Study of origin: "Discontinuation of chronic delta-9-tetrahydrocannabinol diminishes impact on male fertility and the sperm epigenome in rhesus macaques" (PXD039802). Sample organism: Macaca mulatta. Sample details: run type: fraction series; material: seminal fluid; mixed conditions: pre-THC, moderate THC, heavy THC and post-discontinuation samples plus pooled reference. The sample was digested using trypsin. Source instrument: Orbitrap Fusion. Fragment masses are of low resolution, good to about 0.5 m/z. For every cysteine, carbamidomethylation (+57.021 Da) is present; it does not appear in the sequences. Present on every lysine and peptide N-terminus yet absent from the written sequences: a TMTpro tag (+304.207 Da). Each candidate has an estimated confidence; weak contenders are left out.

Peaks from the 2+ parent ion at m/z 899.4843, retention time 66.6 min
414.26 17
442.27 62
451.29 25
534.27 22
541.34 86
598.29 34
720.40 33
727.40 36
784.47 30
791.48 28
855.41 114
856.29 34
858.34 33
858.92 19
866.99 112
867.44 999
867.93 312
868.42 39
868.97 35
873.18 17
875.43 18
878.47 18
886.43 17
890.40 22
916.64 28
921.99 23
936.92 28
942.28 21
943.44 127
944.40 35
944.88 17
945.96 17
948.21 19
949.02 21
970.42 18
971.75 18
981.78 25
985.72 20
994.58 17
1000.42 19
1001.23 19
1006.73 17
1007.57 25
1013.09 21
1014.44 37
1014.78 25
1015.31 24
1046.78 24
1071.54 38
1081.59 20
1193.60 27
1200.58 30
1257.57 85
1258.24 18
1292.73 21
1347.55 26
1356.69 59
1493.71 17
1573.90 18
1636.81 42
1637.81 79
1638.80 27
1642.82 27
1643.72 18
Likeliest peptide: HVWTDAWM[+15.9949]K
Chance of being right: 99%
Modifications: oxidation on M8 | Share of listed intensity explained: 27% | Neutral mass: 1796.954 Da | Termini: one end was not made by the enzyme
Labelled peaks: 414.26 -> a1 | 442.27 -> b1 | 451.29 -> y1 | 541.34 -> b2 | 598.29 -> y2 | 727.40 -> b3 | 784.47 -> y3 | 855.41 -> y4 | 856.29 -> y4+i | 890.40 -> prec-H2O^2 | 943.44 -> b5 | 944.40 -> b5+i | 1014.44 -> b6 | 1071.54 -> y6 | 1200.58 -> b7 | 1257.57 -> y7 | 1347.55 -> b8 | 1356.69 -> y8